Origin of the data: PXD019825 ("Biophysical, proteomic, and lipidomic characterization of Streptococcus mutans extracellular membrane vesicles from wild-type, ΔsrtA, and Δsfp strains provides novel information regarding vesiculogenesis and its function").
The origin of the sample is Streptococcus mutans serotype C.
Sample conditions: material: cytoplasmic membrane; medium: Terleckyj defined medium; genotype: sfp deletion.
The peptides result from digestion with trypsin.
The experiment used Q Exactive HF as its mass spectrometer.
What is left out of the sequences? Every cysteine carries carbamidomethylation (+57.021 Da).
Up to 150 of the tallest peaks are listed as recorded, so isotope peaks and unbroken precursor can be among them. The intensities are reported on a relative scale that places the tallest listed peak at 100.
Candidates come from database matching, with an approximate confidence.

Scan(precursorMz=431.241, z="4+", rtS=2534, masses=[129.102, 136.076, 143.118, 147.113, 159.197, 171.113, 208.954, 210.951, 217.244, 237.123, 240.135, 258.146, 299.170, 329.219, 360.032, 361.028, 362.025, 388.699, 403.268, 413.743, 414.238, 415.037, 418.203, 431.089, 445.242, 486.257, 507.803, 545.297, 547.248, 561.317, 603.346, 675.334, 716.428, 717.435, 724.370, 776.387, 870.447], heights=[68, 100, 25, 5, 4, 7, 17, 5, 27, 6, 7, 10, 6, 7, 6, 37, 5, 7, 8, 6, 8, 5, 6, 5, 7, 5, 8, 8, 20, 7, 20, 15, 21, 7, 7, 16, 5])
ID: SKLSEYGLQLAEKQK (prob. 0.99)
Modified residues: none; Elemental formula: C76H128N20O25; Theoretical neutral mass: 1720.9359 Da; Matched intensity: 53%; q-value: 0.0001; Taxon: Streptococcus mutans; Observed mass: 1720.935 Da
Fragment annotation: 147.113 y1, 403.268 y3, 603.346 y5, 716.428 y6, 507.803 y9^2, 329.219 b3, 545.297 b5, 129.102 y1-H2O, 258.146 y2-NH3, 413.743 y7-H2O^2, 414.238 y7-NH3^2, 299.170 internal-GLQ, 136.076 imm(Y), 717.435 y6 M+1
Apparently also in the isolation window: FKGEVYILTKEEGGR, 4+, precursor 432.23. Ions: 418.203 y4, 547.248 y5, 724.370 b6, 776.387 y7